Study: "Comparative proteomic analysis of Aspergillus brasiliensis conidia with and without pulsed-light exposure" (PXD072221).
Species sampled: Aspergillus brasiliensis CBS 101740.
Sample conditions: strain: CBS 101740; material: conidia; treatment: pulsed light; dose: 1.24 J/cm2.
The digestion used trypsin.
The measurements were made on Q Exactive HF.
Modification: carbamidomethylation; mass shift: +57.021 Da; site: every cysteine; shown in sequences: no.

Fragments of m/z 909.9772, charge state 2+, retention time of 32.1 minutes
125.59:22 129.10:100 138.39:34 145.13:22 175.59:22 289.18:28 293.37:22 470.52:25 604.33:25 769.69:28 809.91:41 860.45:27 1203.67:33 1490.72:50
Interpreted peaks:
129.10  y1-H2O
289.18  y3
604.33  y6
809.91  y17²⁺
860.45  y18²⁺
1203.67  y13
1490.72  y16
Hits:
1. VTKGDDSGATVALSVEAAK: very likely
Formula: C76H131N21O30 | Calculated mass: 1817.9371 Da | Protein: Dihydrolipoyl dehydrogenase (ASPBRDRAFT_195411, A0A1L9UMB4) | Taxon: Aspergillus brasiliensis | Measured neutral mass: 1817.940 Da | Stretches of unproven order: G4-D6, S7-L13, S14-E16, A17-K19